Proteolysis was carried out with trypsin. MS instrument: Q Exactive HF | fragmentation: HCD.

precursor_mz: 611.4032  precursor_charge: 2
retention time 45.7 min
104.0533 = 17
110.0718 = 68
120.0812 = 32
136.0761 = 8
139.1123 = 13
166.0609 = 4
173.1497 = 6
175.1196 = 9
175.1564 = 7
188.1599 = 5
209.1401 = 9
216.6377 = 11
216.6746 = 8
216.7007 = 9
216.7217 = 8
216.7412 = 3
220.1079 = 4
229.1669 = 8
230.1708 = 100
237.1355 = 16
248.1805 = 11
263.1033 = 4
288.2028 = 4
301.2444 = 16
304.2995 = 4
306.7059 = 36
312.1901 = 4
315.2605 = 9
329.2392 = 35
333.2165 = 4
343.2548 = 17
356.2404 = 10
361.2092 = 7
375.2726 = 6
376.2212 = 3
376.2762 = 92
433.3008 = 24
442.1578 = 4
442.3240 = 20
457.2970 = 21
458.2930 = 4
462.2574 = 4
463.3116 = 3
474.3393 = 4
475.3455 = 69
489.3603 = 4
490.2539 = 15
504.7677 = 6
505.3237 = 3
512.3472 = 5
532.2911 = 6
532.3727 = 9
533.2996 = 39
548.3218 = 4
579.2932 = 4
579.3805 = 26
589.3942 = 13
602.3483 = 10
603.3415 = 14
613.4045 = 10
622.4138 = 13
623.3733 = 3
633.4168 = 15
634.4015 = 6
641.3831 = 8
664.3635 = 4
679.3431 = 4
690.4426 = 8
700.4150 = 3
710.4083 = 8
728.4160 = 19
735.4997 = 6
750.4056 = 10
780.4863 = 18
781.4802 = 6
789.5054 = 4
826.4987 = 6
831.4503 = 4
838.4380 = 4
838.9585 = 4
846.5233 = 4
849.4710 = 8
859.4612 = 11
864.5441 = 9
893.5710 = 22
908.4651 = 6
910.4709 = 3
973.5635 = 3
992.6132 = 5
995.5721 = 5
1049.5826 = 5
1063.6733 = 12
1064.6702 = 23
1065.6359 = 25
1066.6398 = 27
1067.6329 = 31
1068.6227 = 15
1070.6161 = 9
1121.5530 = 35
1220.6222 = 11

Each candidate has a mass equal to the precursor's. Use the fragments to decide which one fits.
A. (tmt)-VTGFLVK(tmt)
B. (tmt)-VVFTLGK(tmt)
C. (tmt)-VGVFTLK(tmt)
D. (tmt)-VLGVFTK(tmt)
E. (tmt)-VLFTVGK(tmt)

Selected: E, (tmt)-VLFTVGK(tmt). Matched b and y ions per candidate: 6 for A, 6 for B, 5 for C, 6 for D and 12 for E.

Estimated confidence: near certain, 99%
Fragment matches:
120.0812	immonium F
230.1708	intact tag
301.2444	a_1
329.2392	b_1
376.2762	y_1
433.3008	y_2
442.3240	b_2
532.3727	y_3
589.3942	b_3
633.4168	y_4
690.4426	b_4
780.4863	y_5
789.5054	b_5
846.5233	b_6
893.5710	y_6